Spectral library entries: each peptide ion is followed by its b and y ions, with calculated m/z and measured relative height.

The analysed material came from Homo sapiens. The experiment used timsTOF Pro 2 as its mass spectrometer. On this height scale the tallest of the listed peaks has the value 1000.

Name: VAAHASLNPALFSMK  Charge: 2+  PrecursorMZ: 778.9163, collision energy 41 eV
450.246 [444] <b5>
650.362 [861] <b7>
764.405 [931] <b8>
793.428 [639] <y7>
932.495 [847] <b10>
1107.587 [792] <y10>
1178.624 [1000] <y11>
1410.720 [542] <b14>

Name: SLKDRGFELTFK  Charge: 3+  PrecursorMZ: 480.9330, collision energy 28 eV
402.722 [342] <b7++>
467.243 [358] <b8++>
508.313 [125] <y4>
523.785 [358] <b9++>
556.790 [1000] <y9++>
574.309 [521] <b10++>
600.346 [417] <b5>
620.838 [492] <y10++>
637.356 [283] <y5>
677.380 [375] <y11++>
784.424 [88] <y6>
804.436 [342] <b7>
841.445 [258] <y7>
933.479 [200] <b8>
1046.563 [279] <b9>
1112.573 [154] <y9>
1147.611 [188] <b10>

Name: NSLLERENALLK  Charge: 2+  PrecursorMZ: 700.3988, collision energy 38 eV
260.197 [1000] <y2>
315.166 [586] <b3>
373.281 [404] <y3>
444.318 [788] <y4>
558.361 [434] <y5>
687.404 [646] <y6>
713.394 [505] <b6>
842.437 [434] <b7>
843.505 [606] <y7>
956.480 [455] <b8>
972.547 [323] <y8>
1027.517 [626] <b9>
1085.631 [657] <y9>
1140.601 [414] <b10>
1253.685 [727] <b11>

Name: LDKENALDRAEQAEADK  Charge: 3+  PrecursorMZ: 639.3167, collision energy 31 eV
262.140 [694] <y2>
333.177 [463] <y3>
357.213 [554] <b3>
486.256 [934] <b4>
628.318 [1000] <b11++>
658.826 [901] <y12++>
715.847 [405] <y13++>
780.368 [554] <y14++>
784.420 [611] <b7>
790.358 [273] <y7>
844.416 [653] <y15++>
861.395 [397] <y8>
885.419 [744] <b16++>
901.929 [752] <y16++>

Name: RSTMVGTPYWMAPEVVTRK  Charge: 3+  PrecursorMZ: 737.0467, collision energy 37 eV
367.187 [425] <b7++>
414.751 [790] <y7++>
415.713 [50] <b8++>
450.269 [385] <y8++>
497.245 [430] <b9++>
515.789 [265] <y9++>
575.297 [300] <b5>
590.284 [960] <b10++>
602.398 [330] <y5>
608.829 [375] <y10++>
632.318 [310] <b6>
655.805 [385] <b11++>
690.361 [255] <y11++>
691.323 [440] <b12++>
731.441 [305] <y6>
733.366 [1000] <b7>
789.411 [315] <y13++>
828.494 [845] <y7>
899.531 [750] <y8>
993.482 [260] <b9>
1030.571 [320] <y9>
1032.014 [115] <b18++>
1179.562 [335] <b10>
1216.651 [45] <y10>
1310.602 [190] <b11>
1381.639 [270] <b12>